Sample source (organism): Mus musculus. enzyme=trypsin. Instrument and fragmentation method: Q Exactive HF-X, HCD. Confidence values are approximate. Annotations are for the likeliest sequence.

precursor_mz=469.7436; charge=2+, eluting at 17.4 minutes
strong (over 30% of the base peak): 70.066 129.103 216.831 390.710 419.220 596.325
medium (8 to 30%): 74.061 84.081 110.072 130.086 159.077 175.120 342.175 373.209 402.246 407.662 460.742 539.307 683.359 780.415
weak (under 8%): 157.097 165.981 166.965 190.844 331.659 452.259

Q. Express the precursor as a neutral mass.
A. Multiplying (m/z − 1.00728) by 2 gives a neutral mass of 937.473 Da.

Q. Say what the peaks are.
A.
m/z 70.066: imm. P
m/z 74.061: a1
m/z 110.072: imm. H
m/z 159.077: b2
m/z 175.120: y1
m/z 390.710: y7++
m/z 402.246: y3
m/z 419.220: y8++
m/z 460.742: precursor-H2O++
m/z 539.307: y4
m/z 596.325: y5
m/z 683.359: y6
m/z 780.415: y7

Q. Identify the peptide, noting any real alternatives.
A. TGPSGHNIR - secure, 99%

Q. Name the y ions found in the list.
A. y1, y3, y4, y5, y6, y7 and y8.